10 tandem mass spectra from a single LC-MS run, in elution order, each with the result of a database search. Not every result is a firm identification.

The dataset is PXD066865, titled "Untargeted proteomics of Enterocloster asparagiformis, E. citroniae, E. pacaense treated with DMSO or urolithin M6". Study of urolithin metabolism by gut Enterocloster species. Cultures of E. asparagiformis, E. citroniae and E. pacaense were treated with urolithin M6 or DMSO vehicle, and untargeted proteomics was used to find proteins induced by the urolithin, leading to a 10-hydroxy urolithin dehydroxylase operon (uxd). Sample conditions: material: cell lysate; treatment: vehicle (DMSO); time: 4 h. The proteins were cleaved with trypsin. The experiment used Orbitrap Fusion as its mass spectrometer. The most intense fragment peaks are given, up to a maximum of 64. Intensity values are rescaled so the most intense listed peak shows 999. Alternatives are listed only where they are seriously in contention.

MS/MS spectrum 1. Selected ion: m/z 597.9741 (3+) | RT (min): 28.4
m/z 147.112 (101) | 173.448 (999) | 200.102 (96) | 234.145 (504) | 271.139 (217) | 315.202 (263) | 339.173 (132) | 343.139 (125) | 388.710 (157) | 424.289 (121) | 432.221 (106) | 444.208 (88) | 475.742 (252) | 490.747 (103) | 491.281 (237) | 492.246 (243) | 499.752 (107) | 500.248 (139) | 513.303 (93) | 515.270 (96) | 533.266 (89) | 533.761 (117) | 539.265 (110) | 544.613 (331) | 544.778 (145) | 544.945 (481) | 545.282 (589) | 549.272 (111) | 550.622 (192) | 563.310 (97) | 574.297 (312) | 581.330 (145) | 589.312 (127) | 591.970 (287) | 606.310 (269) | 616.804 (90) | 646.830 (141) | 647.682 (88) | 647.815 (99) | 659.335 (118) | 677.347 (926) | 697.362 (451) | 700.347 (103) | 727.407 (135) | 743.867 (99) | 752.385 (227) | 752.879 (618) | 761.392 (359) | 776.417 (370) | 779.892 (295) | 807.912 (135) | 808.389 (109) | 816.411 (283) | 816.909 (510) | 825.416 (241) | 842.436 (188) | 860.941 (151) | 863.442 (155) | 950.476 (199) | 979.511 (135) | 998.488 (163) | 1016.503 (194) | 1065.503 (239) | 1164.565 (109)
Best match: AAQQTKVDSSVADKESK
How sure: 99%
What each peak is: y1 = 147.112, internal AQ = 200.102, y2 = 234.145, b3 = 271.139, y6++ = 339.173, y7++ = 388.710, y8++ = 432.221, internal ADKE = 444.208, y9++ = 475.742, y4 = 491.281, b10-H2O++ = 499.752, b5 = 500.248, y10++ = 533.266, b11-H2O++ = 549.272, y16+++ = 574.297, precursor-H2O+++ = 591.970, y5 = 606.310, y12++ = 646.830, y6-H2O = 659.335, y6 = 677.347, y13++ = 697.362, b7 = 727.407, y14-H2O++ = 752.385, y14-NH3++ = 752.879, y14++ = 761.392, y7 = 776.417, b15++ = 779.892, y15-H2O++ = 816.411, y15-NH3++ = 816.909, y15++ = 825.416, b8 = 842.436, y16++ = 860.941, y8 = 863.442, y9 = 950.476, b10-H2O = 998.488, b10 = 1016.503, y10 = 1065.503, y11 = 1164.565

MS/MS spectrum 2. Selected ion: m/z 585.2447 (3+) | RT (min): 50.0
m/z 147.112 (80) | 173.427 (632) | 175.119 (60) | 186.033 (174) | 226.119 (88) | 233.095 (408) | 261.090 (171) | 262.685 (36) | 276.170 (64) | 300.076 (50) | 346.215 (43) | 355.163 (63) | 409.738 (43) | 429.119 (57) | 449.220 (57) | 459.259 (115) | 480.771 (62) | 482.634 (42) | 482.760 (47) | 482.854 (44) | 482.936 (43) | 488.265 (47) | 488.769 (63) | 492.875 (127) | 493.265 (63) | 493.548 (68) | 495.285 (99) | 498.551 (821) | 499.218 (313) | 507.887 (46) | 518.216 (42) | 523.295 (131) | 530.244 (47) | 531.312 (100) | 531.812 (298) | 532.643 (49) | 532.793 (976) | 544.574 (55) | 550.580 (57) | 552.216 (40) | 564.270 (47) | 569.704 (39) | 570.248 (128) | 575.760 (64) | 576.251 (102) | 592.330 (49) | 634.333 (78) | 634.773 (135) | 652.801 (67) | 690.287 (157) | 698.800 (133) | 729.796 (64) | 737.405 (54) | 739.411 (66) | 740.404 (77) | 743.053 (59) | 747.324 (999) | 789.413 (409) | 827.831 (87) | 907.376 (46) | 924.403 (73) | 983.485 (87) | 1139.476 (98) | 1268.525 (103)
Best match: VC[+58.0055]PQESQC[+58.0055]EGKC[+58.0055]IR
How sure: 90%
What each peak is: y1 = 175.119, a2 = 233.095, b2 = 261.090, internal PQE = 355.163, y3 = 449.220, y12+++ = 498.551, y8-NH3++ = 518.216, y9++ = 570.248, y5 = 634.333, y10++ = 634.773, y11-NH3++ = 690.287, y11++ = 698.800, y12++ = 747.324, y13++ = 827.831, y7-NH3 = 907.376, y7 = 924.403, y9 = 1139.476, y10 = 1268.525

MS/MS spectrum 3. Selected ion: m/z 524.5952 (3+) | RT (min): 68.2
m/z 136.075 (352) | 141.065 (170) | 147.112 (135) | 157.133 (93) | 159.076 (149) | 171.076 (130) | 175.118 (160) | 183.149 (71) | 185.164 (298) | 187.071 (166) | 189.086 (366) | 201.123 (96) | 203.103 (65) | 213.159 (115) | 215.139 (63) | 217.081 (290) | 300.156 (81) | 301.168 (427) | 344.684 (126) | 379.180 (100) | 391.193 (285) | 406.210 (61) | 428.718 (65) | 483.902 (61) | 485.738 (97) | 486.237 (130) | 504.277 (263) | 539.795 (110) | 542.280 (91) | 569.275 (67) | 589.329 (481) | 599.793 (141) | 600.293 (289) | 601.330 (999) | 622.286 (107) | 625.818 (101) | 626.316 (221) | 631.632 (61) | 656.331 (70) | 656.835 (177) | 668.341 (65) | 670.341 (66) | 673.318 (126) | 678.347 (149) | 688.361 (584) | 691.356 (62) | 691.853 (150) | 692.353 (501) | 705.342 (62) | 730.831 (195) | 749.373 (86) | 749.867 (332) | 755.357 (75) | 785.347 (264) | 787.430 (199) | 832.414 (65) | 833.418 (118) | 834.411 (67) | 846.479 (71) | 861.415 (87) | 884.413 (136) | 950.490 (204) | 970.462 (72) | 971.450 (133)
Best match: SEYNKYVSPLSER
How sure: 99%
What each peak is: Y immonium = 136.075, y1 = 175.118, a2 = 189.086, internal LS = 201.123, b2 = 217.081, y5++ = 301.168, y6++ = 344.684, y3 = 391.193, internal YNK = 406.210, y4 = 504.277, y9++ = 539.795, y5 = 601.330, b5 = 622.286, y11++ = 678.347, y6 = 688.361, b6 = 785.347, y7 = 787.430, b7 = 884.413, y8 = 950.490, b8 = 971.450

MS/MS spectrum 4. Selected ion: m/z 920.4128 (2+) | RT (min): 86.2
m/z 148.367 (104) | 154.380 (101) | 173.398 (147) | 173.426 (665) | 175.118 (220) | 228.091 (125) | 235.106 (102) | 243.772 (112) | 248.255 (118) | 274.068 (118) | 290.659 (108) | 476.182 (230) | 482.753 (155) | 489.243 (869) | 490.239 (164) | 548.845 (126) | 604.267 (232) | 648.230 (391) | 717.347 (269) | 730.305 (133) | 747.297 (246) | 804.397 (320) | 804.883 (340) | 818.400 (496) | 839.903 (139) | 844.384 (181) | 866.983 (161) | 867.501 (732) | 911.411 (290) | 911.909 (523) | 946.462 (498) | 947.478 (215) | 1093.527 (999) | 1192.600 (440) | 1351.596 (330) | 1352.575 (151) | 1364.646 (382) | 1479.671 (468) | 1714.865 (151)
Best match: C[+58.0055]AKDGDVFQTLDGQER
How sure: 90%
What each peak is: y1 = 175.118, b4 = 476.182, y4 = 489.243, y5 = 604.267, b6 = 648.230, y6 = 717.347, b7 = 747.297, y14++ = 804.397, y7 = 818.400, y15++ = 839.903, precursor-H2O++ = 911.411, precursor-NH3++ = 911.909, y8 = 946.462, y9 = 1093.527, y10 = 1192.600, b12 = 1351.596, y12 = 1364.646, y13 = 1479.671

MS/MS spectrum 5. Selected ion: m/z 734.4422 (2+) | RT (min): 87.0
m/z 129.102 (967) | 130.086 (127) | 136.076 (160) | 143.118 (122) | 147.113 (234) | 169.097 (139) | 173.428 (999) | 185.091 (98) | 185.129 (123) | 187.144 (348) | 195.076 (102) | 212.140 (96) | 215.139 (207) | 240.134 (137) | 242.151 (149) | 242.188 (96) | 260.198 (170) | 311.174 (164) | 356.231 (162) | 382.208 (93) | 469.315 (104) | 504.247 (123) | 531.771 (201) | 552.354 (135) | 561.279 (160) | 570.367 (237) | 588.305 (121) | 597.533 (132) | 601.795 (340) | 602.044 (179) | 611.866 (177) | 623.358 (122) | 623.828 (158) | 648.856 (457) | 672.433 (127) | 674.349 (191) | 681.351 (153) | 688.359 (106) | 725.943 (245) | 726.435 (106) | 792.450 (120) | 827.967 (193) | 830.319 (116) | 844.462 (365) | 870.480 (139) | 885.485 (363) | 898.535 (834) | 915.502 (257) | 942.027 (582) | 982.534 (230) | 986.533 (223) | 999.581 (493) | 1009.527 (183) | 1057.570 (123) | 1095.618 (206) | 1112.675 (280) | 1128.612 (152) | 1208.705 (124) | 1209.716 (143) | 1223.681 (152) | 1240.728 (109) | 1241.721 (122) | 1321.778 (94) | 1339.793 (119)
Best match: KVQLTPEGEILLK
How sure: 99%
What each peak is: y1-H2O = 129.102, y1-NH3 = 130.086, y1 = 147.113, y2-H2O = 242.188, y2 = 260.198, b3 = 356.231, b4 = 469.315, b5-H2O = 552.354, b5 = 570.367, y11-H2O++ = 611.866, y6 = 672.433, precursor-NH3++ = 725.943, y8 = 898.535, b9 = 982.534, y9 = 999.581, b10 = 1095.618, y10 = 1112.675, b11 = 1208.705, b11 isotope = 1209.716, y11-NH3 = 1223.681, y11 = 1240.728, y11 isotope = 1241.721, b12 = 1321.778, y12 = 1339.793
Probable co-eluting peptide: GIPAAAAAGIVAGNADK, 2+, precursor 733.90. Ions: y5 = 504.247, b8 = 623.358, y7 = 674.349, y9 = 844.462, y10 = 915.502, y11 = 986.533, y12 = 1057.570, y13 = 1128.612

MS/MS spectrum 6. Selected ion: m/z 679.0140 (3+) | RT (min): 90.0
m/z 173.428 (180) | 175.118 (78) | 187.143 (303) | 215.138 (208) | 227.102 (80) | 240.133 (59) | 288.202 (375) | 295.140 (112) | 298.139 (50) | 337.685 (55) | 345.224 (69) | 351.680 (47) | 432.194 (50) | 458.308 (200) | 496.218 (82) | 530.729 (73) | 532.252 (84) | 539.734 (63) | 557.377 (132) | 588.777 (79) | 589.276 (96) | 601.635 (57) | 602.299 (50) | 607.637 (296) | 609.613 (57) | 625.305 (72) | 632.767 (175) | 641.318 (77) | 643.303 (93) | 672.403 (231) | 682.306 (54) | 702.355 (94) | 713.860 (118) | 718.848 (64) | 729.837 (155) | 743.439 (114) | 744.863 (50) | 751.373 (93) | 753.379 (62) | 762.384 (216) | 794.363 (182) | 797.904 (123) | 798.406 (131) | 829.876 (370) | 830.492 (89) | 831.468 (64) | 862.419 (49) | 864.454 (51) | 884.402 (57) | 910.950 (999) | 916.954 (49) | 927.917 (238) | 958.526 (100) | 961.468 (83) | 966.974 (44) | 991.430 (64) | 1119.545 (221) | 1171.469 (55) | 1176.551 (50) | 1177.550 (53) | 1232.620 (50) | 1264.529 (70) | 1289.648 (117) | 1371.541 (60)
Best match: ITPEAPHGIC[+58.0055]GASADVIVAR
How sure: 90%
What each peak is: y1 = 175.118, a2 = 187.143, b2 = 215.138, internal PE = 227.102, internal PEA = 298.139, y3 = 345.224, y4 = 458.308, internal PEAPH = 532.252, y5 = 557.377, internal PEAPHG = 589.276, y18+++ = 607.637, y19+++ = 641.318, y6 = 672.403, y14++ = 713.860, y7 = 743.439, y15-H2O++ = 753.379, y15++ = 762.384, y16++ = 797.904, y16++ isotope = 798.406, y17++ = 862.419, y18++ = 910.950, y10 = 958.526, y19++ = 961.468, y11 = 1119.545, y12 = 1232.620, y13 = 1289.648

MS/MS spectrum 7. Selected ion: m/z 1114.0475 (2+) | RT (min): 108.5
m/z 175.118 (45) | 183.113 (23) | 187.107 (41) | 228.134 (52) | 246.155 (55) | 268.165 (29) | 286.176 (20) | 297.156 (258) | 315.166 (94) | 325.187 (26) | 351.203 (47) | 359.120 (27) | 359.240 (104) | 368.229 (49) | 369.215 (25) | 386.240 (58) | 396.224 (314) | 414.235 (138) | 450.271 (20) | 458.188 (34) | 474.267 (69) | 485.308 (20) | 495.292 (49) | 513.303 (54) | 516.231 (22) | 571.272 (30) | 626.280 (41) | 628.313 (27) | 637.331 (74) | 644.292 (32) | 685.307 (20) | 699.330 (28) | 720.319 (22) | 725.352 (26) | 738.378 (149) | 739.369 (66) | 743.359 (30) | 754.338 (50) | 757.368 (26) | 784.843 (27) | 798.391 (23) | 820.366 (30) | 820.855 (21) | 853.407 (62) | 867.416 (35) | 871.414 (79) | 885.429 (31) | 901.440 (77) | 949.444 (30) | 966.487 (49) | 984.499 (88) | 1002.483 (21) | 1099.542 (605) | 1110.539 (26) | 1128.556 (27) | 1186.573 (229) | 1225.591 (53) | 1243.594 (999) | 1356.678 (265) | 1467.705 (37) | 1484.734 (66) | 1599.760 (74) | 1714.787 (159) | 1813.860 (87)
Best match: GAVSVVDDQIGSPTYTYDLAR
How sure: 99%
What each peak is: y1 = 175.118, internal VS = 187.107, b3 = 228.134, y2 = 246.155, internal VSV-H2O = 268.165, internal VSV = 286.176, b4-H2O = 297.156, b4 = 315.166, internal DDQ = 359.120, y3 = 359.240, a5 = 386.240, b5-H2O = 396.224, b5 = 414.235, internal VDDQ = 458.188, y4 = 474.267, a6 = 485.308, b6-H2O = 495.292, b6 = 513.303, internal PTYTY = 626.280, y5 = 637.331, b8-H2O = 725.352, y6 = 738.378, b8 = 743.359, b9-H2O = 853.407, b9 = 871.414, y7 = 901.440, b10-H2O = 966.487, b10 = 984.499, y8 = 1002.483, y9 = 1099.542, b12-H2O = 1110.539, b12 = 1128.556, y10 = 1186.573, y11 = 1243.594, y12 = 1356.678, y13-NH3 = 1467.705, y13 = 1484.734, y14 = 1599.760, y15 = 1714.787, y16 = 1813.860

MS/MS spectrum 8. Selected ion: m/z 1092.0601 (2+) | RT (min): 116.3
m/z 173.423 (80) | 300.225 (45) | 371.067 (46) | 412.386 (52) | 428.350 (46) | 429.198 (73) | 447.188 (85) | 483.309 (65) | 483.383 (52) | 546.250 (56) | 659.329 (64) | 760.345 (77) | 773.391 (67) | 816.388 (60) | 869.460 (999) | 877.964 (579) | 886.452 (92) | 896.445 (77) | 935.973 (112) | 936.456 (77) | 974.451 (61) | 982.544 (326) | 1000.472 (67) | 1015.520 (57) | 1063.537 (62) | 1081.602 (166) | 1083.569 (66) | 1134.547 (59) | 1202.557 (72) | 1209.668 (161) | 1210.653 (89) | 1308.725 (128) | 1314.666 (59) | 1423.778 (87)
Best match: IAEDPSFDVQVLPAWRPDK
How sure: 90%
What each peak is: b4 = 429.198, internal DPSF = 447.188, internal PSFDV = 546.250, b7 = 760.345, y7 = 869.460, y15++ = 877.964, b9 = 974.451, y8 = 982.544, y9 = 1081.602, y10 = 1209.668, y11 = 1308.725, b12 = 1314.666, y12 = 1423.778

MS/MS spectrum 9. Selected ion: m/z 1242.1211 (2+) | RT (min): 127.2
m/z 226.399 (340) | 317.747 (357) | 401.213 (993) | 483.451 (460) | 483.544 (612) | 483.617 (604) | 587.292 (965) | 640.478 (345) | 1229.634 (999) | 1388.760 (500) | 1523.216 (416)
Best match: VTYQGLYSVQDWGSAIKWPER
How sure: 60%
What each peak is: y3 = 401.213, y4 = 587.292, y10 = 1229.634

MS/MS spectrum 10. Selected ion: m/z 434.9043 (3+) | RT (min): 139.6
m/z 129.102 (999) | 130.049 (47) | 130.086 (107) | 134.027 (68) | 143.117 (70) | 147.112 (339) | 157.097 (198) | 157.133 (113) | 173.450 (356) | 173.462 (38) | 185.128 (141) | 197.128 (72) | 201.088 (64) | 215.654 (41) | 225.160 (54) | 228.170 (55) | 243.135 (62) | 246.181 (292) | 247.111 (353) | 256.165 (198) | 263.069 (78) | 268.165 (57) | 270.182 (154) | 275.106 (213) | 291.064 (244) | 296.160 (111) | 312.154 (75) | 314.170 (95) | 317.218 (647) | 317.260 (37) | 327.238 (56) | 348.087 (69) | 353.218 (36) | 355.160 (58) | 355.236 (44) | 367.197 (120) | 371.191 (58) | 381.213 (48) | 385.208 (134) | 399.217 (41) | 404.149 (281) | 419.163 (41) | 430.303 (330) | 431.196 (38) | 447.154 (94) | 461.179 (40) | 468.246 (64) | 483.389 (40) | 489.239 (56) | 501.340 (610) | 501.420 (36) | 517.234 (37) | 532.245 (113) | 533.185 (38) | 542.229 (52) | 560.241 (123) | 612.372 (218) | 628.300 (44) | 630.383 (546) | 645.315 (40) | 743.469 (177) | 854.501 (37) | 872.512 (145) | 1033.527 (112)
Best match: GVLC[+58.0055]EIEAIAVK
How sure: 90%
What each peak is: a2 = 129.102, y1-NH3 = 130.086, y1 = 147.112, b2 = 157.097, internal AI-CO = 157.133, internal AI = 185.128, internal EA = 201.088, y4++ = 215.654, y2-H2O = 228.170, internal EI = 243.135, y2 = 246.181, internal LC[+58.0055]-CO = 247.111, internal AIA = 256.165, internal C[+58.0055]E-CO = 263.069, b3 = 270.182, internal LC[+58.0055] = 275.106, internal C[+58.0055]E = 291.064, internal IEA-H2O = 296.160, internal IEA = 314.170, y3 = 317.218, internal AIAV = 355.236, internal EAIA = 385.208, internal LC[+58.0055]E = 404.149, y4 = 430.303, b4 = 431.196, y5 = 501.340, internal LC[+58.0055]EI = 517.234, a5 = 532.245, b5-H2O = 542.229, b5 = 560.241, y6-H2O = 612.372, y6 = 630.383, y7 = 743.469, y8-H2O = 854.501, y8 = 872.512, y9 = 1033.527